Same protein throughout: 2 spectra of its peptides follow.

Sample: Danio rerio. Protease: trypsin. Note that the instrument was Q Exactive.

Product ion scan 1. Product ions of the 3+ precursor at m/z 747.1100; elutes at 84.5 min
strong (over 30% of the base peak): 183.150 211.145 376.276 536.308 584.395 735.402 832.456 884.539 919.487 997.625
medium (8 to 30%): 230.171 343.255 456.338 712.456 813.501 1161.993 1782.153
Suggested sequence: [TMT6plex]-ILQQTALPLLSPAQC[Carbamidomethyl]K[TMT6plex]
Estimated probability: 0.99
Could also be: none close
Ions assigned: 376.276 = y1, 536.308 = y2, 735.402 = y4, 832.456 = y5, 919.487 = y6, 343.255 = b1, 456.338 = b2, 584.395 = b3, 712.456 = b4, 813.501 = b5, 884.539 = b6, 997.625 = b7, 183.150 = internal-LP-CO, 211.145 = internal-LP, 230.171 = intact tag

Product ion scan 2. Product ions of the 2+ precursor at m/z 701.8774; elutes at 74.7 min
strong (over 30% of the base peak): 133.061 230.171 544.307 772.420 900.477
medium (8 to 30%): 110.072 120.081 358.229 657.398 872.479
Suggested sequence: [TMT6plex]-QWIDQIVASN
Estimated probability: 0.99
Could also be: none close
Ions assigned: 133.061 = y1, 358.229 = b1, 544.307 = b2, 657.398 = b3, 772.420 = b4, 900.477 = b5, 872.479 = a5, 230.171 = intact tag

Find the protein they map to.
chymotrypsin (ctrl, Q66HW9).

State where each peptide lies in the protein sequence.
ILQQTALPLLSPAQCK (169-184), QWIDQIVASN (252-261).

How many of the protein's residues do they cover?
Covered residues: 26/261 (10%).